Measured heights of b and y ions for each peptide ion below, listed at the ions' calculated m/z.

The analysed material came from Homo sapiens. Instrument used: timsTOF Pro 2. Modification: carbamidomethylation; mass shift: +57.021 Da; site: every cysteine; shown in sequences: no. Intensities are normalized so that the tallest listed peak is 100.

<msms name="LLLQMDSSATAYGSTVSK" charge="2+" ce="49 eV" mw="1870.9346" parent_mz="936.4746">
<peak_mz>578.3144 741.3777 984.4996 1071.5317 1158.5637 1273.5907 1404.6311 1532.6897</peak_mz>
<RelativeIntensity>58.84 79.39 32.35 100.00 60.79 66.65 62.74 67.63</RelativeIntensity>
<label>"y6" "y7" "y10" "y11" "y12" "y13" "y14" "y15"</label>
</msms>

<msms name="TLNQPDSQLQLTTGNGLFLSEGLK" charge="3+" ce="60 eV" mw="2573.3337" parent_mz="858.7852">
<peak_mz>260.1969 317.2183 329.1819 446.2609 457.2405 533.2930 554.2933 618.3351 646.3770 669.3203 725.4010 756.3522 793.4454 884.4108 906.5295 963.5510 997.4949 1077.5939 1125.5535 1134.6154 1235.6631 1336.7107 1449.7948 1577.8534</peak_mz>
<RelativeIntensity>20.85 54.49 41.24 54.49 81.05 100.00 21.33 35.08 51.17 58.79 40.75 36.50 79.15 14.70 93.85 47.88 24.17 31.27 18.96 27.95 37.45 37.92 37.45 15.16</RelativeIntensity>
<label>"y2" "y3" "b3" "y4" "b4" "y5" "b5" "y12²⁺" "y6" "b6" "y14²⁺" "b7" "y7" "b8" "y8" "y9" "b9" "y10" "b10" "y11" "y12" "y13" "y14" "y15"</label>
</msms>

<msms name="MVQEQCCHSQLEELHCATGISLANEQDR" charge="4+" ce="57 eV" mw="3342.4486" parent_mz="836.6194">
<peak_mz>290.1459 331.1486 359.1747 418.2045 488.2173 547.2471 616.2759 661.2900 732.3271 776.3066 786.3652 830.3316 845.4112 886.8737 932.4432 955.4031 971.9498 1035.4185 1045.5272 1070.9370 1102.5487 1121.4608 1136.0371 1149.9716 1160.4282 1203.5964 1204.5667 1206.5135 1274.6335 1288.4867 1306.5717 1401.5708 1428.6266 1434.6642 1493.1478 1527.6622 1530.6134 1571.7230 1659.6560 1684.8071 1772.7401</peak_mz>
<RelativeIntensity>31.98 21.69 19.12 9.92 30.15 23.16 27.93 48.54 36.04 31.98 52.59 22.06 62.50 30.88 33.81 36.77 26.46 21.69 30.52 27.56 51.86 26.83 21.33 26.83 19.48 67.63 31.25 33.81 24.27 18.75 15.81 12.87 37.13 100.00 20.21 15.44 27.56 16.91 13.60 18.75 10.30</RelativeIntensity>
<label>"y2" "y5²⁺" "b3" "y3" "b4" "y4" "b5" "y5" "y6" "b6" "y14²⁺" "b13²⁺" "y7" "b14²⁺" "y8" "b15²⁺" "y17²⁺" "b16²⁺" "y9" "b17²⁺" "y10" "b18²⁺" "y20²⁺" "b19²⁺" "b9" "y11" "y21²⁺" "b20²⁺" "y12" "b10" "b22²⁺" "b11" "y24²⁺" "y13" "y25²⁺" "b26²⁺" "b12" "y14" "b13" "y15" "b14"</label>
</msms>

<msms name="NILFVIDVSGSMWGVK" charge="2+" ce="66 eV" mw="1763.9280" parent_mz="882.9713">
<peak_mz>303.2027 341.2183 489.2820 620.3225 707.3545 764.3760 851.4080 950.4764 1065.5034 1178.5874 1277.6559 1424.7242 1519.7614</peak_mz>
<RelativeIntensity>62.74 67.63 82.37 100.00 60.79 87.26 82.37 50.00 60.79 55.86 79.39 41.19 8.83</RelativeIntensity>
<label>"y3" "b3" "y4" "y5" "y6" "y7" "y8" "y9" "y10" "y11" "y12" "y13" "b14"</label>
</msms>

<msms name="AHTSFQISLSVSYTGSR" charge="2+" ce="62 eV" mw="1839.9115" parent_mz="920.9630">
<peak_mz>310.1510 319.1725 397.1830 420.2201 544.2514 583.2834 670.3155 672.3100 769.3839 785.3940 856.4159 969.5000 1056.5320 1169.6161 1171.6106 1297.6747 1444.7430 1531.7751 1579.7751 1632.8228</peak_mz>
<RelativeIntensity>79.64 40.11 29.08 5.23 40.70 36.62 26.17 41.87 29.66 12.79 40.70 25.00 100.00 23.84 24.41 34.89 36.62 41.87 8.14 29.08</RelativeIntensity>
<label>"b3" "y3" "b4" "y4" "b5" "y5" "y6" "b6" "y7" "b7" "y8" "y9" "y10" "y11" "b11" "y12" "y13" "y14" "b15" "y15"</label>
</msms>

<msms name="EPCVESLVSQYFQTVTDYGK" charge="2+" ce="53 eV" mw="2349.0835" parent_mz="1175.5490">
<peak_mz>204.1343 227.1026 367.1976 387.1333 482.2245 486.2017 583.2722 615.2443 682.3406 702.2763 783.3883 815.3604 911.4469 914.4288 1001.4608 1058.5153 1129.5194 1221.5786 1292.5828 1349.6372 1436.6692 1439.6511 1535.7377 1567.7097 1648.8218 1668.7574 1735.8538 1767.8258 1864.8964 1868.8735 1963.9647 1983.9004</peak_mz>
<RelativeIntensity>46.78 44.63 26.61 24.46 35.21 68.65 52.34 39.48 33.47 48.07 45.07 49.37 76.81 99.12 39.92 94.87 32.18 46.78 14.16 26.17 100.00 16.31 45.07 23.18 20.17 4.29 47.22 21.46 21.03 23.61 27.91 6.01</RelativeIntensity>
<label>"y2" "b2" "y3" "b3" "y4" "b4" "y5" "b5" "y6" "b6" "y7" "b7" "y8" "b8" "b9" "y9" "b10" "y10" "b11" "y11" "y12" "b12" "y13" "b13" "y14" "b14" "y15" "b15" "y16" "b16" "y17" "b17"</label>
</msms>

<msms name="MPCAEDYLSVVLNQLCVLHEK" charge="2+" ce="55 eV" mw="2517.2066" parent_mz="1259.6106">
<peak_mz>389.1312 413.2143 526.2984 589.2109 704.2379 785.3975 867.3011 898.4815 980.3852 1026.5400 1067.4172 1140.5830 1166.4857 1253.6671 1265.5541 1352.7355 1378.6382 1451.8040 1492.6810 1538.8359 1651.9200 1733.8237 1814.9833 1930.0103 1992.9227</peak_mz>
<RelativeIntensity>73.24 81.40 34.89 58.15 25.59 40.70 75.59 32.57 67.43 65.14 34.89 94.19 91.85 62.79 27.91 58.15 68.60 60.45 74.41 66.26 100.00 44.19 39.53 88.38 53.47</RelativeIntensity>
<label>"b3" "y3" "y4" "b5" "b6" "y6" "b7" "y7" "b8" "y8" "b9" "y9" "b10" "y10" "b11" "y11" "b12" "y12" "b13" "y13" "y14" "b15" "y15" "y16" "b17"</label>
</msms>